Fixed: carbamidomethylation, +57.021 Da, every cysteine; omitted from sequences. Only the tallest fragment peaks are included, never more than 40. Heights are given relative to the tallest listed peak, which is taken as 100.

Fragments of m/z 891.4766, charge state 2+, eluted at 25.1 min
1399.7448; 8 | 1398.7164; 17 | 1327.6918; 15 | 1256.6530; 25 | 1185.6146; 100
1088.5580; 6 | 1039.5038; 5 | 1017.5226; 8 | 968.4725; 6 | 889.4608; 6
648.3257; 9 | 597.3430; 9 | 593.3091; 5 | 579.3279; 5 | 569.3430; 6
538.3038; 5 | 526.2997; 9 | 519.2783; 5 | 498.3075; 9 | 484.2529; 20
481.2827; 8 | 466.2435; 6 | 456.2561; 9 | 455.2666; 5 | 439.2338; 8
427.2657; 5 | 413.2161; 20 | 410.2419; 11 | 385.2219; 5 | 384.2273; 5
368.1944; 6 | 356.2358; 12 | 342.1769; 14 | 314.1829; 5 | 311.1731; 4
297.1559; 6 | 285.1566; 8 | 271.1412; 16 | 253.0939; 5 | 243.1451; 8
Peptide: IGGGVAAAPAGAAAVETAEAK
Confidence: confident, 99%
Formula: C76H128N22O27; Precursor mass error: +3.8 ppm; Explained intensity: 67%; Peptide ends: one end was not made by the enzyme; Order taken from the database: I1-G4, G11-A12, A13-V15, T17-K21
Peaks accounted for: 1185.6146: y13 | 1256.6530: y14 | 1398.7164: y16 | 271.1412: int. GGGV | 1327.6918: y15 | 526.2997: b7 | 498.3075: a7 | 597.3430: b8 | 648.3257: y6 | 1017.5226: y11 | 285.1566: b4 | 439.2338: int. PAGAAA | 889.4608: y9 | 1088.5580: y12 | 569.3430: a8 | 297.1559: int. APAG | 368.1944: int. PAGAA | 593.3091: y13^2 | 427.2657: a6 | 519.2783: y5 | 455.2666: b6 | 384.2273: b5 | 579.3279: b8-H2O | 311.1731: int. AAAP

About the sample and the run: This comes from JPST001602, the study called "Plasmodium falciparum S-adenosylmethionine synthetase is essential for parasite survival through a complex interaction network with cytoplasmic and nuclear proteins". Conditions of this sample: organism: Plasmodium falciparum; strain: NF54; extract: streptavidin pull-down of biotinylated proteins; method: nanoLC-MS/MS Orbitrap Exploris 480 DDA positive mode. The protein sample was treated with trypsin for digestion. The fragmentation method was HCD.